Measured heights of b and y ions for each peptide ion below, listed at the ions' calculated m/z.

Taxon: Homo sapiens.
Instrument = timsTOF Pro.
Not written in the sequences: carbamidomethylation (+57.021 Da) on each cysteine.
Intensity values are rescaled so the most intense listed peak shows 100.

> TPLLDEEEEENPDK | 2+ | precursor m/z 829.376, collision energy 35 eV
mz[312.19] = 43 b3 / mz[359.19] = 73 y3 / mz[425.28] = 39 b4 / mz[473.24] = 82 y4 / mz[540.30] = 54 b5
mz[602.28] = 60 y5 / mz[669.35] = 51 b6 / mz[731.32] = 100 y6 / mz[798.39] = 46 b7 / mz[860.36] = 85 y7
mz[989.41] = 18 y8 / mz[1056.47] = 35 b9 / mz[1118.45] = 67 y9 / mz[1185.52] = 28 b10 / mz[1233.48] = 41 y10
mz[1299.56] = 18 b11 / mz[1346.56] = 7 y11

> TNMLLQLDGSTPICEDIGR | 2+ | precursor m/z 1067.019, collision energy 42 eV
mz[345.22] = 56 y3 / mz[347.14] = 18 b3 / mz[460.22] = 35 b4 / mz[460.25] = 50 y4 / mz[573.31] = 48 b5
mz[589.29] = 47 y5 / mz[701.37] = 52 b6 / mz[749.32] = 36 y6 / mz[814.45] = 23 b7 / mz[929.48] = 50 b8
mz[959.46] = 100 y8 / mz[986.50] = 36 b9 / mz[1060.51] = 23 y9 / mz[1174.58] = 34 b11 / mz[1204.56] = 31 y11
mz[1319.59] = 42 y12 / mz[1432.67] = 42 y13 / mz[1560.73] = 38 y14

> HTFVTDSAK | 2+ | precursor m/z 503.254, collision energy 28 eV
mz[218.15] = 100 y2 / mz[239.11] = 62 b2 / mz[701.33] = 24 b6 / mz[767.39] = 57 y7 / mz[788.36] = 90 b7
mz[859.39] = 47 b8

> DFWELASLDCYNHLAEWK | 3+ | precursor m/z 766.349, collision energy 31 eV
mz[263.10] = 36 b2 / mz[449.18] = 30 b3 / mz[462.23] = 43 y3 / mz[533.27] = 33 y4 / mz[578.22] = 100 b4
mz[646.36] = 41 y5 / mz[762.35] = 50 b6 / mz[768.35] = 43 y12^2 / mz[803.87] = 58 y13^2 / mz[849.38] = 30 b7
mz[860.41] = 58 y14^2 / mz[924.93] = 34 y15^2 / mz[1335.58] = 28 y10

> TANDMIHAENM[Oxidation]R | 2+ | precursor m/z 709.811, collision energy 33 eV
mz[402.16] = 73 b4 / mz[533.20] = 55 b5 / mz[565.24] = 80 y4 / mz[636.28] = 72 y5 / mz[646.29] = 52 b6
mz[773.34] = 75 y6 / mz[783.35] = 100 b7 / mz[886.42] = 22 y7 / mz[983.43] = 23 b9 / mz[1017.46] = 15 y8
mz[1097.47] = 31 b10

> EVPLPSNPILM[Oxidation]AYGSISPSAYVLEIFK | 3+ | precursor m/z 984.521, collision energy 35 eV
mz[439.26] = 49 b4 / mz[583.83] = 100 y10^2 / mz[683.88] = 86 y12^2 / mz[748.46] = 23 y6 / mz[1166.65] = 32 y10
mz[1278.68] = 39 b12 / mz[1366.76] = 66 y12

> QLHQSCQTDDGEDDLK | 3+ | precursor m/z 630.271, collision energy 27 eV
mz[260.20] = 36 y2 / mz[375.22] = 28 y3 / mz[377.67] = 75 b6^2 / mz[379.21] = 4 b3 / mz[441.70] = 50 b7^2
mz[453.69] = 28 y8^2 / mz[490.25] = 30 y4 / mz[492.22] = 43 b8^2 / mz[504.21] = 51 y9^2 / mz[507.27] = 24 b4
mz[549.74] = 55 b9^2 / mz[594.30] = 43 b5 / mz[607.25] = 59 b10^2 / mz[619.29] = 48 y5 / mz[676.31] = 39 y6
mz[754.33] = 35 b6 / mz[791.34] = 80 y7 / mz[815.31] = 40 b14^2 / mz[824.33] = 30 y14^2 / mz[882.39] = 44 b7
mz[906.37] = 100 y8 / mz[983.44] = 22 b8 / mz[1007.42] = 40 y9 / mz[1135.47] = 5 y10